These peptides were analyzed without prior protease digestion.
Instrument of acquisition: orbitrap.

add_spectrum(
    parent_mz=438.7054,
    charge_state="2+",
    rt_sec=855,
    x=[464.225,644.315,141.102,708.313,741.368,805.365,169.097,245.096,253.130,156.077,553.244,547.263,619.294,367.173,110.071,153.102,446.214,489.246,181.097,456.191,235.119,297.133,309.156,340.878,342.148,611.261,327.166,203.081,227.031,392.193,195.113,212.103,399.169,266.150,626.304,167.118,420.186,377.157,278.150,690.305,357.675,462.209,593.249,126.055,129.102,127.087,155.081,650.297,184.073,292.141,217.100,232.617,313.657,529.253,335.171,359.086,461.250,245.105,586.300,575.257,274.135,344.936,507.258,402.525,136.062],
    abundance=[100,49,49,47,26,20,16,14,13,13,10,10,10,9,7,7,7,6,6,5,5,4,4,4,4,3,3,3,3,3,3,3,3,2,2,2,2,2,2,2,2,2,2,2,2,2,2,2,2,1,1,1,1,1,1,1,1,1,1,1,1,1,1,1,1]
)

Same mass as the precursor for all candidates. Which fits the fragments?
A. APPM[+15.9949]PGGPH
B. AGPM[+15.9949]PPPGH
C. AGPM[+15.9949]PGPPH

Answer: A
Matching b and y ions: 10 for A, 2 for B and 3 for C.

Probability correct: 99%
Fragment assignments:
156.077 y1
253.130 y2
367.173 y4
464.225 y5
232.617 y5^2+
611.261 y6
708.313 y7
805.365 y8
169.097 b2
266.150 b3
235.119 y2-H2O
292.141 y3-H2O
547.263 y6-CH4SO
644.315 y7-CH4SO
741.368 y8-CH4SO
141.102 a2
127.087 internal PG-CO
155.081 internal PG
167.118 internal PP-CO
195.113 internal PP
212.103 internal PGG
217.100 internal PM[+15.9949]-CO
245.096 internal PM[+15.9949]
309.156 internal PGGP
342.148 internal PPM[+15.9949]
399.169 internal PM[+15.9949]PG
456.191 internal PM[+15.9949]PGG
553.244 internal PPM[+15.9949]PGG
110.071 imm H